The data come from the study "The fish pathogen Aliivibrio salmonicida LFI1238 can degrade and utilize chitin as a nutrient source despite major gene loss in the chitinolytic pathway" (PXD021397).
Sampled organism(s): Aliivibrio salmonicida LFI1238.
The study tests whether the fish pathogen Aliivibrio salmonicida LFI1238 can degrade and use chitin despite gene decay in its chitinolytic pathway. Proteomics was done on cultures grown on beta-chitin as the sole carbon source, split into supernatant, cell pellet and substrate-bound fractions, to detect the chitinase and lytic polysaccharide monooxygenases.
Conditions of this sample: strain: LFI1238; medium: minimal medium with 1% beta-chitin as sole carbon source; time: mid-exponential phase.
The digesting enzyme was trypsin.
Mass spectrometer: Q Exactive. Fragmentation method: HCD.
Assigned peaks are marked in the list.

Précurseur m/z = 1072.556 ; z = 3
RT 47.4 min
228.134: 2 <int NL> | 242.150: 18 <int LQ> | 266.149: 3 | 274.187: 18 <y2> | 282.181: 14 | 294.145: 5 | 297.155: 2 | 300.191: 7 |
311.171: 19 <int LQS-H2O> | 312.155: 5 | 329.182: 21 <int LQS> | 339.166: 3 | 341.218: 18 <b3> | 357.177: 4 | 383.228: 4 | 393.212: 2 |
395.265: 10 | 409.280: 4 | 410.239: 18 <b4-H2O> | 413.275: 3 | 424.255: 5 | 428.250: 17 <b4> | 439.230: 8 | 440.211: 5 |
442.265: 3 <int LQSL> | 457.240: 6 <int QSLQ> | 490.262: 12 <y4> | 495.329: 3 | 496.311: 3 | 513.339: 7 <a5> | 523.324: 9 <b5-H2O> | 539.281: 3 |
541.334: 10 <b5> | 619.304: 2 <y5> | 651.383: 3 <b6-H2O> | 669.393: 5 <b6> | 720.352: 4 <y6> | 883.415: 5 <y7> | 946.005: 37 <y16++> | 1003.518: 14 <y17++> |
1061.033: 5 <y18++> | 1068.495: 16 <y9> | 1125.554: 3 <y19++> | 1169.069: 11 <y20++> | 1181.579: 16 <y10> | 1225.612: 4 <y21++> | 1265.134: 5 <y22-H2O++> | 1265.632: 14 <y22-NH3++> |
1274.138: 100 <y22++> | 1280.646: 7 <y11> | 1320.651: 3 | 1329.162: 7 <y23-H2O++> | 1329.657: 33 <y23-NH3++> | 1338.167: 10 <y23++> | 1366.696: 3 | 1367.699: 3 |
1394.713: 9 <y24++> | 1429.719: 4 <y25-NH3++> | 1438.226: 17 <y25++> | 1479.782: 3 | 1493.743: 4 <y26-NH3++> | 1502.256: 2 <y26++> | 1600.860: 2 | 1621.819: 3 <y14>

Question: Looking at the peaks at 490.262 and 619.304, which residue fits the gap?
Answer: A gap of 129.042 fits glutamate (E), residue mass 129.043.

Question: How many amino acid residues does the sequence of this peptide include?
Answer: Length: 28 residues.

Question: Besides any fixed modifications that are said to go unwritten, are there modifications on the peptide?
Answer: None.

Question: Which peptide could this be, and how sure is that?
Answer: VLQSLQPISEDDLRNNLVLGQYTESEVR (very strong, 99%)